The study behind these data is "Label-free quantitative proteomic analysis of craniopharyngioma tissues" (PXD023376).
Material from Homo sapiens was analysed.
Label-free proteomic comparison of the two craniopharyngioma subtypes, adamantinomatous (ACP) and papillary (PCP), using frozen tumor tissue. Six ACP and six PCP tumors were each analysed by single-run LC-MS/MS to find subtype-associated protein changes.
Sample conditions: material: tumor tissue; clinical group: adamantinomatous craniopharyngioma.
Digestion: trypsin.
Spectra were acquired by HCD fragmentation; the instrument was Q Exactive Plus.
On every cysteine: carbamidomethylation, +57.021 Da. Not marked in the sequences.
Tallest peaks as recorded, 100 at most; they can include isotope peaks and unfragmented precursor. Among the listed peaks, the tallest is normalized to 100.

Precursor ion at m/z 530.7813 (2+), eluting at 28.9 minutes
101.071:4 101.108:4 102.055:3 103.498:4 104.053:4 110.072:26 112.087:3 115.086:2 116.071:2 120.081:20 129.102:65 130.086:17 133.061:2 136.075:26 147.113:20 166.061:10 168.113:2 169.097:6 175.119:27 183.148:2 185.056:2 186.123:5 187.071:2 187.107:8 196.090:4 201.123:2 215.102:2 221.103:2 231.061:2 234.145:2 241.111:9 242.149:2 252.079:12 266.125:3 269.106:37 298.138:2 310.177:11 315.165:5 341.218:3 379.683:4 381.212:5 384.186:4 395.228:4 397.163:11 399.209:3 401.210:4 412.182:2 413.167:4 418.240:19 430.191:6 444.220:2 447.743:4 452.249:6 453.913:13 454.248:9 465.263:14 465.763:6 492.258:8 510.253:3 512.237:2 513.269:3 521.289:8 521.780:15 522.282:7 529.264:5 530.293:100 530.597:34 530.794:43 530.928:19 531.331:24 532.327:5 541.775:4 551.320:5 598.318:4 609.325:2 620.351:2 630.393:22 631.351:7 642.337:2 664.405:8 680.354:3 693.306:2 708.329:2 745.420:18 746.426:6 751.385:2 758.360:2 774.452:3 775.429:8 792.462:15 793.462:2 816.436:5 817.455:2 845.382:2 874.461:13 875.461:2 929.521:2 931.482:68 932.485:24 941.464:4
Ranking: {"MHQLVAAYK": 0.99}
Theoretical neutral mass: 1059.5535 Da
Mass error: -5.2 ppm
Explained intensity: 34%
Bond coverage: 8 of 8
Protein's organism: Homo sapiens
Measured neutral mass: 1059.548 Da
Stretches of unproven order: none
Fragment matches: {"147.113": "y1+", "310.177": "y2+", "381.212": "y3+", "452.249": "y4+", "551.320": "y5+", "664.405": "y6+", "792.462": "y7+", "929.521": "y8+", "465.263": "y8++", "269.106": "b2+", "397.163": "b3+", "510.253": "b4+", "609.325": "b5+", "680.354": "b6+", "751.385": "b7+", "129.102": "y1-H2O+", "130.086": "y1-NH3+", "775.429": "y7-NH3+", "241.111": "a2+", "521.780": "prec-H2O++", "242.149": "internal VAA", "341.218": "internal QLV", "101.071": "imm(Q)", "101.108": "imm(K)", "104.053": "imm(M)", "110.072": "imm(H)", "136.075": "imm(Y)", "465.763": "y8++ iso1", "522.282": "prec-H2O++ iso1", "793.462": "y7+ iso1"}